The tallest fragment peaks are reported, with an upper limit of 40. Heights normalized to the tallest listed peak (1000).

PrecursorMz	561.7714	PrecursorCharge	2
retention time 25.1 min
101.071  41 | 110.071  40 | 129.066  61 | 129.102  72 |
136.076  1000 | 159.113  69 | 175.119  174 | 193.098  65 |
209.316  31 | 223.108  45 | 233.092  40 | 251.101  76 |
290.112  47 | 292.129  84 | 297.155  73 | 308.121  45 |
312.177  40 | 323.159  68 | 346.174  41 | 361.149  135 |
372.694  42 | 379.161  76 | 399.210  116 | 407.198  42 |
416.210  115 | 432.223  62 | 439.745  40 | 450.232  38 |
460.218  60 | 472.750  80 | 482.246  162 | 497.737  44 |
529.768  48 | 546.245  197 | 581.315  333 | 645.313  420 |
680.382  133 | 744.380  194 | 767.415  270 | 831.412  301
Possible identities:
  AGYSVVM[Oxidation]SHR (0.99)
Calculated mass: 1121.5288 Da; Explained intensity: 88%; Bonds covered: 8 of 9; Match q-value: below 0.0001; Taxon: Amycolatopsis mediterranei; Order not fixed by the main ion series: A1-G2
Peak annotations: a2 at 101.071, Imm-H at 110.071, b2 at 129.066, Imm-Y at 136.076, y1 at 175.119, internal YS-CO at 223.108, internal YS-H2O at 233.092, internal YS at 251.101, internal GYS-H2O at 290.112, b3 at 292.129, internal GYS at 308.121, y2 at 312.177, y5²⁺ at 323.159, b4-H2O at 361.149, y6²⁺ at 372.694, b4 at 379.161, y3 at 399.210, y7²⁺ at 416.210, b5-H2O at 460.218, y4-CH4SO at 482.246, y8²⁺ at 497.737, precursor-CH4SO²⁺ at 529.768, y4 at 546.245, y5-CH4SO at 581.315, y5 at 645.313, y6-CH4SO at 680.382, y6 at 744.380, y7-CH4SO at 767.415, y7 at 831.412

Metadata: Derived from Amycolatopsis mediterranei S699. Sample details: material: cells. The enzyme used for digestion was trypsin. Mass spectrometer: Q Exactive.